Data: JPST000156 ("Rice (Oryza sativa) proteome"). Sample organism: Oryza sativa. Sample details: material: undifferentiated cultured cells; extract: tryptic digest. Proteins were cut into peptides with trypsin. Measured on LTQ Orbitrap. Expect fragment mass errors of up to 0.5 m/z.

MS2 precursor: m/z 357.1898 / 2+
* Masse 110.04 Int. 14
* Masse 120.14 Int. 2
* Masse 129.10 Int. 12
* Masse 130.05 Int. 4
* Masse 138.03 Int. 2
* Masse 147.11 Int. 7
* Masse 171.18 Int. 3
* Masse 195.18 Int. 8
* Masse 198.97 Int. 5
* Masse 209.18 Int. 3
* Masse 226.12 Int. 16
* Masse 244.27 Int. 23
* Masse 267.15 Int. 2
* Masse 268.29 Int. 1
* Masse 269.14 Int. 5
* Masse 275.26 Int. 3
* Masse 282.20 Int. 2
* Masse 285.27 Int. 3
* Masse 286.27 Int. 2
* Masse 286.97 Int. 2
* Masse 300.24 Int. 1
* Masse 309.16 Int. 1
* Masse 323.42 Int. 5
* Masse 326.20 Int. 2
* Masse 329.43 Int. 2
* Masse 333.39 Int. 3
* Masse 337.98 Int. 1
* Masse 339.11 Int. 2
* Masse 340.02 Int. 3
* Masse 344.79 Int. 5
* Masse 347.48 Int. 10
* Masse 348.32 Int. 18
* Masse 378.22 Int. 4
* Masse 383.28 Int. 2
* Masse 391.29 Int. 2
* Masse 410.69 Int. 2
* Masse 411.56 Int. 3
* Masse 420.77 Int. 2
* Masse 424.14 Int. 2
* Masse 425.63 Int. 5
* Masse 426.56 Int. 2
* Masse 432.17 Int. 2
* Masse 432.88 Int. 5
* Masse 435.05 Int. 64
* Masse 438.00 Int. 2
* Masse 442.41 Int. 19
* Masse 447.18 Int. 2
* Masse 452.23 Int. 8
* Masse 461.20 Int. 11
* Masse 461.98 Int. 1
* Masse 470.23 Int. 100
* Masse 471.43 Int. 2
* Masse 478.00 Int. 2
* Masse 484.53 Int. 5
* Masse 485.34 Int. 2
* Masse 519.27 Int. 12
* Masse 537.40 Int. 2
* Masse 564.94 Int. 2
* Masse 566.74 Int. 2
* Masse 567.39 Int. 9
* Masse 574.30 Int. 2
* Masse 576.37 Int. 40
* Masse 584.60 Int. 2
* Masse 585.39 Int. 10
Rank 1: HGGAFPK [high]
Modifications: none; Elemental formula: C33H48N10O8; Calculated mass: 712.3657 Da; Backbone bonds with an ion: 5 of 6; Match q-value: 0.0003; Residues the ladder does not order: G3-A4
Fragment annotation: imm(F) at 120.14, y1-H2O at 129.10, y1 at 147.11, b2 at 195.18, y2-H2O at 226.12, y2 at 244.27, p-H2O(2+) at 348.32, y3 at 391.29, b5-H2O at 452.23, b5 at 470.23, y5 at 519.27, b6 at 567.39, y6 at 576.37